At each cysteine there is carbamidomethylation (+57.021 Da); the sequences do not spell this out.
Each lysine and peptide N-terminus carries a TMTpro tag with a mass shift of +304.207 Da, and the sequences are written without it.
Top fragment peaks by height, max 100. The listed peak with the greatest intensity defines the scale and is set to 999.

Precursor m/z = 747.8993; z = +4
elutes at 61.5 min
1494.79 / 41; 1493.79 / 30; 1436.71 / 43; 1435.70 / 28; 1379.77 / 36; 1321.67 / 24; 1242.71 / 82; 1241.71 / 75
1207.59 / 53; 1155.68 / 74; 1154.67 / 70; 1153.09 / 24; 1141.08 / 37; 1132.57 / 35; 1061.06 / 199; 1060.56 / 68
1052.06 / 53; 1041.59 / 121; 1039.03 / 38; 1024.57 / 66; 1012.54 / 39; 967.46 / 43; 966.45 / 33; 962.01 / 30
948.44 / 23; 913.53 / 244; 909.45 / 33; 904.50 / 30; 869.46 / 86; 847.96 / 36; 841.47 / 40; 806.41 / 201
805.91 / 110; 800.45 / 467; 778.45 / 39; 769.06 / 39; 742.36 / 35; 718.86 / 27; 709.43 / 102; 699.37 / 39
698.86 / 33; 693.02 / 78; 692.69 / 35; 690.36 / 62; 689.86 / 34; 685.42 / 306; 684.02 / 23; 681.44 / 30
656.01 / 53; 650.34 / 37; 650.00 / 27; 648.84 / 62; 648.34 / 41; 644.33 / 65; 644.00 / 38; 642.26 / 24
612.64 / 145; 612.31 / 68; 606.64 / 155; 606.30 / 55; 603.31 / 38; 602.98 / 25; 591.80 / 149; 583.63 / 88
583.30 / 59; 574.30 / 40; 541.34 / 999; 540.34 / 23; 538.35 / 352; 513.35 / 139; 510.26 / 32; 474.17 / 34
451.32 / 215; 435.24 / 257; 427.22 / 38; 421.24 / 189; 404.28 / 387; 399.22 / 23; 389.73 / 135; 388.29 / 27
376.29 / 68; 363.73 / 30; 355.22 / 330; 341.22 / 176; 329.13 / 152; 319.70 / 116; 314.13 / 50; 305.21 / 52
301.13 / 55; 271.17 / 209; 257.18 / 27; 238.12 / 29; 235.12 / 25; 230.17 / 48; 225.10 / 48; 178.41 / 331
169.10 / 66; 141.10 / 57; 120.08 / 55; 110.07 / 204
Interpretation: VHPACPTDLTVDHSLQIDFSK 99%
Elemental formula: C120[13C]14H212N30[15N]4O40S | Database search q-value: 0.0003 | Source protein: Iron-responsive element-binding protein 2 (IREB2, P48200) | Protein's organism: Homo sapiens
Peak annotations: imm(H) 110.07, imm(F) 120.08, PA-CO internal 141.10, PA internal 169.10, HS internal 225.10, HP internal 235.12, b2++ 271.17, cleaved tag 305.21, PTD internal 314.13, b3++ 319.70, PAC internal 329.13, b4++ 355.22, a1 376.29, b1 404.28, PTDL internal 427.22, b5++ 435.24, y1 451.32, CPTD internal 474.17, a2 513.35, y2 538.35, b2 541.34, b13+++ 583.30, b13+++ M+1 583.63, b8++ 591.80, b14+++ 612.31, b14+++ M+1 612.64, PACPTD internal 642.26, b9++ 648.34, b9++ M+1 648.84, b15+++ 650.00, b15+++ M+1 650.34, a4 681.44, y3 685.42, b10-H2O++ 689.86, b16+++ 692.69, b16+++ M+1 693.02, b10++ 698.86, b10++ M+1 699.37, b4 709.43, y4 800.45, b12++ 805.91, b12++ M+1 806.41, a5 841.47, b5 869.46, y5 913.53, y6-NH3 1024.57, y6 1041.59, y16-NH3++ 1052.06, y16++ 1060.56, y7 1154.67, y7 M+1 1155.68, y8 1241.71, y8 M+1 1242.71, y10 1493.79, precursor++ 1494.79

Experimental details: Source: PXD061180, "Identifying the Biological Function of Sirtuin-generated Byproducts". The sample comes from Homo sapiens. Sample conditions: strain: HCT116; material: cell lysate; extract: soluble fraction after 48-58 °C heat gradient; multiplexed treatments: water control, O-acetyl-ADP-ribose, ADP-ribose, nicotinamide, NAD, AMP (1 mM each). Protein cleavage by trypsin. Fragment spectra were generated by HCD and measured on Orbitrap Fusion Lumos.